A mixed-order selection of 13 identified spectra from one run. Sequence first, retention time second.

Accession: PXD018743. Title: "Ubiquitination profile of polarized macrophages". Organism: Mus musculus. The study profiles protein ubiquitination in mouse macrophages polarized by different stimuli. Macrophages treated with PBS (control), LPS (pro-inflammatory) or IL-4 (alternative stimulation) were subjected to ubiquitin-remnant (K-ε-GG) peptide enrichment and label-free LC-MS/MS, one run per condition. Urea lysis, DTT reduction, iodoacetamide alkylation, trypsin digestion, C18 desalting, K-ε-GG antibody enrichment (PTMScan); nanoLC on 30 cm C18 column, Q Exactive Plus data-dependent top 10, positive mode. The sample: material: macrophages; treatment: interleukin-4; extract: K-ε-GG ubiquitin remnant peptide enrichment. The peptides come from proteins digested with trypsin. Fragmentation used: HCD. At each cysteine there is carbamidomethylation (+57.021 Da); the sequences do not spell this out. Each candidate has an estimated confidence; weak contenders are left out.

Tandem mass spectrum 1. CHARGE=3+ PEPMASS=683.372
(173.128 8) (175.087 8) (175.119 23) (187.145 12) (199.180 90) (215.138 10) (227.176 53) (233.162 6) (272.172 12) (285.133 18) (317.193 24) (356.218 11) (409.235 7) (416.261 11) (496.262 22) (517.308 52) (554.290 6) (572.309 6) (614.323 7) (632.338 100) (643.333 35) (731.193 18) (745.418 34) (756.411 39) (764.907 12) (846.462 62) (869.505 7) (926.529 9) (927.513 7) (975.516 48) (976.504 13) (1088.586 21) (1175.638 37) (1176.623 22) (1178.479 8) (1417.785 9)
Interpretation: LLEFQK(+114.04)SLETLDTVAAR
Est. probability: 0.99
Close rivals: n/a
Explained peaks: 175.119 (y1); 317.193 (y3); 416.261 (y4); 517.308 (y5); 632.338 (y6); 745.418 (y7); 846.462 (y8); 975.516 (y9); 1088.586 (y10); 1175.638 (y11); 227.176 (b2); 356.218 (b3); 764.907 (y13-NH3++); 614.323 (b5-NH3); 643.333 (b10-H2O++); 199.180 (a2); 187.145 (internal TL-CO); 215.138 (internal TL)
RT (min): 72.0

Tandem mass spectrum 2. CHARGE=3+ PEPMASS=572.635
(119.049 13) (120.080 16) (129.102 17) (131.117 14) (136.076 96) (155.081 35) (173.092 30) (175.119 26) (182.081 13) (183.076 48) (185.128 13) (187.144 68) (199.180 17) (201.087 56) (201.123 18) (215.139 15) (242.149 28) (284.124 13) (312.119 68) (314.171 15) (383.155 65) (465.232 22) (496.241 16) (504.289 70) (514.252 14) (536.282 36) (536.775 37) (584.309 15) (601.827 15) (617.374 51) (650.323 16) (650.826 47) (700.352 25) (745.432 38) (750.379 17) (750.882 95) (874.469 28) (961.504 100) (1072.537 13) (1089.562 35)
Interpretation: EAEALIQSEQLSK(+114.04)R
Est. probability: 0.99
Close rivals: n/a
Explained peaks: 175.119 (y1); 504.289 (y3); 617.374 (y4); 745.432 (y5); 874.469 (y6); 961.504 (y7); 1089.562 (y8); 601.827 (y9++); 201.087 (b2); 514.252 (b5); 1072.537 (y8-NH3); 536.282 (y8-H2O++); 536.775 (y8-NH3++); 183.076 (b2-H2O); 312.119 (b3-H2O); 383.155 (b4-H2O); 496.241 (b5-H2O); 173.092 (a2); 185.128 (internal AL); 201.123 (internal LS); 242.149 (internal IQ); 314.171 (internal EAL)
RT (min): 42.8

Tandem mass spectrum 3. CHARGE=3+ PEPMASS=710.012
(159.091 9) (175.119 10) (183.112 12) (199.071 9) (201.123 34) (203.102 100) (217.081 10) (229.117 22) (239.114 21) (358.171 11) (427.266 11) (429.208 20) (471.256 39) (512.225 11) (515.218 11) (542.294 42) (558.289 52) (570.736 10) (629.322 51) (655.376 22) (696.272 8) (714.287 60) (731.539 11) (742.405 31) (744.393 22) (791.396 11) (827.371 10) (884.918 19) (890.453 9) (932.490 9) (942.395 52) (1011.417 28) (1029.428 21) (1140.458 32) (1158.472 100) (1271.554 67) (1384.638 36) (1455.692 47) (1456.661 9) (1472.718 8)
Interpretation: HTLCSDLDSELLAK(+114.04)DISP
Est. probability: 0.99
Close rivals: n/a
Explained peaks: 203.102 (y2); 744.393 (y6); 239.114 (b2); 512.225 (b4); 714.287 (b6); 827.371 (b7); 942.395 (b8); 1029.428 (b9); 515.218 (b9++); 1158.472 (b10); 1271.554 (b11); 1384.638 (b12); 696.272 (b6-H2O); 1011.417 (b9-H2O); 1140.458 (b10-H2O); 570.736 (b10-H2O++); 183.112 (internal IS-H2O); 199.071 (internal SE-H2O); 201.123 (internal IS); 217.081 (internal SE); 229.117 (internal DL); 358.171 (internal K(+114.04)D); 427.266 (internal LAK(+114.04)); 429.208 (internal AK(+114.04)D); 471.256 (internal K(+114.04)DI); 542.294 (internal LAK(+114.04)D); 558.289 (internal K(+114.04)DIS)
RT (min): 65.2

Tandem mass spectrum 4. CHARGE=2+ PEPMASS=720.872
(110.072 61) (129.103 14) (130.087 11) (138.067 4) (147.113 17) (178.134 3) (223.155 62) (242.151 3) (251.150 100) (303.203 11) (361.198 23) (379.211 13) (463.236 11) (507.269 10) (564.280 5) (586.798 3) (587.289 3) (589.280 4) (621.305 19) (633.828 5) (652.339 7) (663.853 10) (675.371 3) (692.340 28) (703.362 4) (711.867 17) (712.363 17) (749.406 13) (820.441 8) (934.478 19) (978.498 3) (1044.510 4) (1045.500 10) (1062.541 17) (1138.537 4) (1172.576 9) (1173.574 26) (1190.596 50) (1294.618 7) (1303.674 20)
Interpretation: HLQQK(+114.04)AGTCGVK
Est. probability: 0.99
Close rivals: n/a
Explained peaks: 147.113 (y1); 303.203 (y3); 463.236 (y4); 564.280 (y5); 621.305 (y6); 692.340 (y7); 934.478 (y8); 1062.541 (y9); 1190.596 (y10); 1303.674 (y11); 652.339 (y11++); 251.150 (b2); 379.211 (b3); 507.269 (b4); 749.406 (b5); 820.441 (b6); 978.498 (b8); 1138.537 (b9); 1294.618 (b11); 129.103 (y1-H2O); 130.087 (y1-NH3); 1044.510 (y9-H2O); 1045.500 (y9-NH3); 1172.576 (y10-H2O); 1173.574 (y10-NH3); 586.798 (y10-H2O++); 587.289 (y10-NH3++); 361.198 (b3-H2O); 589.280 (b10-H2O++); 223.155 (a2); 711.867 (precursor-H2O++); 712.363 (precursor-NH3++); 242.151 (internal LQ); 110.072 (H immonium)
RT (min): 17.6

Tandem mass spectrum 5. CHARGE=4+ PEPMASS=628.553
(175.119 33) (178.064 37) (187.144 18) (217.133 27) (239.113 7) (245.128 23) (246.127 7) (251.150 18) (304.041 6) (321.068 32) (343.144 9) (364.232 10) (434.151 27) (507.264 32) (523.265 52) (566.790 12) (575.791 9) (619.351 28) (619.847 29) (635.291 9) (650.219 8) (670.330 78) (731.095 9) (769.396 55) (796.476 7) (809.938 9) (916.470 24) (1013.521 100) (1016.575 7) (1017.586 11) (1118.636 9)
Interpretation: CCLTDENK(+114.04)LLHPFVFGQYR
Est. probability: 0.99
Close rivals: n/a
Explained peaks: 175.119 (y1); 523.265 (y4); 670.330 (y5); 769.396 (y6); 916.470 (y7); 1013.521 (y8); 507.264 (y8++); 575.791 (y9++); 809.938 (y12++); 321.068 (b2); 434.151 (b3); 650.219 (b5); 217.133 (internal PF-CO); 245.128 (internal PF); 251.150 (internal LH); 364.232 (internal LLH)
RT (min): 66.9

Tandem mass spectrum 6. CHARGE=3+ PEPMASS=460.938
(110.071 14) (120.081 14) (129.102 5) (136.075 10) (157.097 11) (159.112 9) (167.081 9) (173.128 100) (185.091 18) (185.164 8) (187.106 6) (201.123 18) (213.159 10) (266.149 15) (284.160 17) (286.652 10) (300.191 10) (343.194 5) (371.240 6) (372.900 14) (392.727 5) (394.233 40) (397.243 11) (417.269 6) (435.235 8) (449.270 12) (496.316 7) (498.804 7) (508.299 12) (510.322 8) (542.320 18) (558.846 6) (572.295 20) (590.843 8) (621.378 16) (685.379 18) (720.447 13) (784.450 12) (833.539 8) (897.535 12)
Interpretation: SLPSVLVIHLM(+15.99)R
Est. probability: 0.99
Close rivals: n/a
Explained peaks: 435.235 (y3); 572.295 (y4); 286.652 (y4++); 685.379 (y5); 343.194 (y5++); 784.450 (y6); 392.727 (y6++); 897.535 (y7); 449.270 (y7++); 498.804 (y8++); 542.320 (y9++); 590.843 (y10++); 394.233 (y10+++); 201.123 (b2); 371.240 (y3-CH4SO); 508.299 (y4-CH4SO); 621.378 (y5-CH4SO); 720.447 (y6-CH4SO); 833.539 (y7-CH4SO); 417.269 (y7-CH4SO++); 510.322 (y9-CH4SO++); 558.846 (y10-CH4SO++); 173.128 (a2); 157.097 (internal PS-CO); 159.112 (internal SV-CO); 167.081 (internal PS-H2O); 185.091 (internal PS); 185.164 (internal VL-CO); 187.106 (internal SV); 213.159 (internal VL); 266.149 (internal PSV-H2O); 284.160 (internal PSV); 300.191 (internal SVL); 397.243 (internal LPSV); 110.071 (H immonium)
RT (min): 64.5

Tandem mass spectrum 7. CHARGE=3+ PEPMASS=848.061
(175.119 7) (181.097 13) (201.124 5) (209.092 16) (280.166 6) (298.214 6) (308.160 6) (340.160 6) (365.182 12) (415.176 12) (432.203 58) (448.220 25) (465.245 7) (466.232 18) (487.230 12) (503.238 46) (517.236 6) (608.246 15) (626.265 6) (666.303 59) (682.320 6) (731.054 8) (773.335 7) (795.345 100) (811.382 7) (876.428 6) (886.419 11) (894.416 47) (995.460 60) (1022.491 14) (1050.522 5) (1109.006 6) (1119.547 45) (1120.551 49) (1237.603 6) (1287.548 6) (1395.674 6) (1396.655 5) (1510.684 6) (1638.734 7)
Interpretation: EPVGTCFLQDGTK(+114.04)TVEYAPCR
Est. probability: 0.99
Close rivals: n/a
Explained peaks: 175.119 (y1); 432.203 (y3); 503.238 (y4); 666.303 (y5); 795.345 (y6); 894.416 (y7); 995.460 (y8); 1237.603 (y9); 1395.674 (y11); 1510.684 (y12); 1638.734 (y13); 876.428 (y14++); 1109.006 (y18++); 415.176 (y3-NH3); 209.092 (b2-H2O); 308.160 (b3-H2O); 365.182 (b4-H2O); 466.232 (b5-H2O); 626.265 (b6-H2O); 773.335 (b7-H2O); 886.419 (b8-H2O); 201.124 (internal TV)
RT (min): 58.5

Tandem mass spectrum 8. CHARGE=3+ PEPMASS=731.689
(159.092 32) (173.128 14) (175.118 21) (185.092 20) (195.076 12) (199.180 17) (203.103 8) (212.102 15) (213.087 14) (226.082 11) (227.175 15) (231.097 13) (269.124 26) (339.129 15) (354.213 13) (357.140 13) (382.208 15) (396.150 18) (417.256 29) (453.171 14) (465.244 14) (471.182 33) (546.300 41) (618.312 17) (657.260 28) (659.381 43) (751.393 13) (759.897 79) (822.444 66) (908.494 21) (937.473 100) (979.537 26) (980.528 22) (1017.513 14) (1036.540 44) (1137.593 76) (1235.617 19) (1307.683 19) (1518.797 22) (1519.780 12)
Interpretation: ETGSGGWPNGLTVDYLEK(+114.04)R
Est. probability: 0.99
Close rivals: n/a
Explained peaks: 175.118 (y1); 417.256 (y2); 546.300 (y3); 659.381 (y4); 822.444 (y5); 937.473 (y6); 1036.540 (y7); 1137.593 (y8); 1307.683 (y10); 1518.797 (y12); 759.897 (y12++); 231.097 (b2); 213.087 (b2-H2O); 357.140 (b4-H2O); 471.182 (b6-H2O); 657.260 (b7-H2O); 203.103 (a2); 212.102 (internal PN); 269.124 (internal PNG); 382.208 (internal PNGL); 159.092 (W immonium)
RT (min): 64.0

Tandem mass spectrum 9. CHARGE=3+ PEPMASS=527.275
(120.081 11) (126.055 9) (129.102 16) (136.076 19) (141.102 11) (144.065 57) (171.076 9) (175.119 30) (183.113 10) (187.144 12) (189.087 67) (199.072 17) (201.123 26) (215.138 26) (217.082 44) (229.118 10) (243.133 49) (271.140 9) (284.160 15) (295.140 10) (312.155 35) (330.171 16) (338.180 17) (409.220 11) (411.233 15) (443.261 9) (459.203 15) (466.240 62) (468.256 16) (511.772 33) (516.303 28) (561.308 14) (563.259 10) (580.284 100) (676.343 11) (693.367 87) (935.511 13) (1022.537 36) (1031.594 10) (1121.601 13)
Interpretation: DTIEVSK(+114.04)LNGAYR
Est. probability: 0.99
Close rivals: n/a
Explained peaks: 175.119 (y1); 338.180 (y2); 409.220 (y3); 466.240 (y4); 580.284 (y5); 693.367 (y6); 935.511 (y7); 468.256 (y7++); 1022.537 (y8); 511.772 (y8++); 1121.601 (y9); 561.308 (y9++); 217.082 (b2); 459.203 (b4); 563.259 (y5-NH3); 676.343 (y6-NH3); 199.072 (b2-H2O); 312.155 (b3-H2O); 189.087 (a2); 187.144 (internal TI-CO); 201.123 (internal EV-CO); 215.138 (internal TI); 229.118 (internal EV); 243.133 (internal IE); 443.261 (internal SK(+114.04)L); 136.076 (Y immonium)
RT (min): 46.0

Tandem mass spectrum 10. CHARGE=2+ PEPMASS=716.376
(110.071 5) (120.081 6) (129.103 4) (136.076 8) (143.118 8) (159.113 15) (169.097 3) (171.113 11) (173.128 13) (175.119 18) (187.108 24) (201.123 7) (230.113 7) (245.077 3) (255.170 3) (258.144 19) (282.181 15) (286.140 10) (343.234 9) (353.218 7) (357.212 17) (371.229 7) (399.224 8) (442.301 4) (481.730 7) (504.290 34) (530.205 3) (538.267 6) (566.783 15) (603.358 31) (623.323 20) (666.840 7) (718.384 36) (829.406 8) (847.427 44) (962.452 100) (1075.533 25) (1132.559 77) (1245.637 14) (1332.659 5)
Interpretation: VSLGLDEDVSK(+114.04)R
Est. probability: 0.99
Close rivals: n/a
Explained peaks: 175.119 (y1); 504.290 (y3); 603.358 (y4); 718.384 (y5); 847.427 (y6); 962.452 (y7); 481.730 (y7++); 1075.533 (y8); 538.267 (y8++); 1132.559 (y9); 566.783 (y9++); 1245.637 (y10); 623.323 (y10++); 1332.659 (y11); 666.840 (y11++); 187.108 (b2); 357.212 (b4); 169.097 (b2-H2O); 282.181 (b3-H2O); 159.113 (a2); 143.118 (internal LG-CO); 171.113 (internal LG); 173.128 (internal SL-CO); 201.123 (internal SL); 245.077 (internal DE); 258.144 (internal SLG); 286.140 (internal GLD); 371.229 (internal SLGL); 399.224 (internal LGLD)
RT (min): 43.6

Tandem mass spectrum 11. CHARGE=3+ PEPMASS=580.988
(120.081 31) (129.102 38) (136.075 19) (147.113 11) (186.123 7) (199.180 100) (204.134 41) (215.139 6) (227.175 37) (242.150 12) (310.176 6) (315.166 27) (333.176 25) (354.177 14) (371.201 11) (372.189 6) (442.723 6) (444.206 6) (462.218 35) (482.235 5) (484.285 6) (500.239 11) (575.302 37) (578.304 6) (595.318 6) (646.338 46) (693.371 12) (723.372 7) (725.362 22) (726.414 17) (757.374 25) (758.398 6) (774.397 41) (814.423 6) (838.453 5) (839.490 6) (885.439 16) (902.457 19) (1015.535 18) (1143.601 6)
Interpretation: LLEK(+114.04)QLQQALEEGK
Est. probability: 0.99
Close rivals: n/a
Explained peaks: 147.113 (y1); 204.134 (y2); 333.176 (y3); 462.218 (y4); 575.302 (y5); 646.338 (y6); 774.397 (y7); 902.457 (y8); 1015.535 (y9); 1143.601 (y10); 693.371 (y11++); 227.175 (b2); 726.414 (b5); 839.490 (b6); 484.285 (b7++); 129.102 (y1-H2O); 186.123 (y2-H2O); 315.166 (y3-H2O); 444.206 (y4-H2O); 757.374 (y7-NH3); 885.439 (y8-NH3); 442.723 (y8-H2O++); 199.180 (a2); 242.150 (internal QL); 354.177 (internal EK(+114.04)-H2O); 371.201 (internal K(+114.04)Q); 372.189 (internal EK(+114.04))
RT (min): 58.6

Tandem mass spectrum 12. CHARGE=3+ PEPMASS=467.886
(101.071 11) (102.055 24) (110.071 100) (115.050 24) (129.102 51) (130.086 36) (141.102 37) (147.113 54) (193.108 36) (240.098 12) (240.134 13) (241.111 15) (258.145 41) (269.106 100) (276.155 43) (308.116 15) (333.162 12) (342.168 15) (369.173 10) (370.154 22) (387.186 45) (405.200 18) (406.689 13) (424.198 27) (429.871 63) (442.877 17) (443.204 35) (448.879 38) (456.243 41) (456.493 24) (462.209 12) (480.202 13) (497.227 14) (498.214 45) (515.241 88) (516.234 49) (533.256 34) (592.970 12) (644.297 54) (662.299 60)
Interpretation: HMTQK(+114.04)EQEEK
Est. probability: 0.99
Close rivals: n/a
Explained peaks: 147.113 (y1); 276.155 (y2); 405.200 (y3); 533.256 (y4); 662.299 (y5); 269.106 (b2); 370.154 (b3); 498.214 (b4); 129.102 (y1-H2O); 130.086 (y1-NH3); 258.145 (y2-H2O); 387.186 (y3-H2O); 515.241 (y4-H2O); 516.234 (y4-NH3); 480.202 (b4-H2O); 241.111 (a2); 462.209 (precursor-NH3+++); 101.071 (Q immonium); 102.055 (E immonium); 110.071 (H immonium)
RT (min): 14.9

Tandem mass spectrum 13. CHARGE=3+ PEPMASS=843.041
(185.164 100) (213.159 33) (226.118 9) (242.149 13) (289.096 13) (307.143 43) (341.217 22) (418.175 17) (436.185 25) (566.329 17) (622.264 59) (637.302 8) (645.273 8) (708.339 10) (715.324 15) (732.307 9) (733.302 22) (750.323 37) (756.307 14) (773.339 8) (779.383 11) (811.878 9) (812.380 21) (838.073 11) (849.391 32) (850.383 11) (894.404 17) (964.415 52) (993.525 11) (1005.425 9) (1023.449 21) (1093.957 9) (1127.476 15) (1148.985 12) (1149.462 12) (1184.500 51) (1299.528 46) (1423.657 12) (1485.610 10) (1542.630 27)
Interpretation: VIQCQNK(+114.04)GWDGYDVQWECK
Est. probability: 0.99
Close rivals: n/a
Explained peaks: 307.143 (y2); 436.185 (y3); 622.264 (y4); 750.323 (y5); 849.391 (y6); 964.415 (y7); 1127.476 (y8); 1184.500 (y9); 1299.528 (y10); 1485.610 (y11); 1542.630 (y12); 1093.957 (y16++); 213.159 (b2); 341.217 (b3); 418.175 (y3-H2O); 732.307 (y5-H2O); 733.302 (y5-NH3); 1005.425 (y15-NH3++); 1148.985 (y17-H2O++); 1149.462 (y17-NH3++); 185.164 (a2); 242.149 (internal IQ); 289.096 (internal QC); 645.273 (internal CQNK(+114.04))
RT (min): 56.0